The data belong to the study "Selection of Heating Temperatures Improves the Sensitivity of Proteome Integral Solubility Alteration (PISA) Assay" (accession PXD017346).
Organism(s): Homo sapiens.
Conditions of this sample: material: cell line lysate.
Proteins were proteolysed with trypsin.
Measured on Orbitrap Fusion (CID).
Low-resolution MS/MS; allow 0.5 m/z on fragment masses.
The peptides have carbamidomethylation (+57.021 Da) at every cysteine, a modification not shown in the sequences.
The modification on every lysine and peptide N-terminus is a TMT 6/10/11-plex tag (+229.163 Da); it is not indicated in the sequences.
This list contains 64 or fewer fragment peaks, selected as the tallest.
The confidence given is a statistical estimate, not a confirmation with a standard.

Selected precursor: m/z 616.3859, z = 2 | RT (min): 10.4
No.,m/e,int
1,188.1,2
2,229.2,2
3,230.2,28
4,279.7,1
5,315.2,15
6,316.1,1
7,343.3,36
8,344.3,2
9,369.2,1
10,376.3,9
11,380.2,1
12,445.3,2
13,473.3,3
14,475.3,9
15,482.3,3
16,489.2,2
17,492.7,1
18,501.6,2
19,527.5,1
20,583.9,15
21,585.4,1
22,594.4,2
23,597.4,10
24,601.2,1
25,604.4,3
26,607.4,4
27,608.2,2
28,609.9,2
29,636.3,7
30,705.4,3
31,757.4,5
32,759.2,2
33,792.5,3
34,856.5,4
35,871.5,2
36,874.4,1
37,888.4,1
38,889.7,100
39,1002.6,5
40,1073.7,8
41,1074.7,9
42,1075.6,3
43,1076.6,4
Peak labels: 315.2 a1 | 343.3 b1 | 376.3 y1 | 445.3 y6++ | 475.3 y2 | 604.4 y3 | 607.4 parent-H2O++ | 705.4 y4 | 757.4 b5 | 792.5 y5 | 856.5 b6 | 871.5 y6-H2O | 889.7 y6
Matches:
1) LPSTEVK (likely, 80%)
2) IPSTEVK (unlikely, 15%)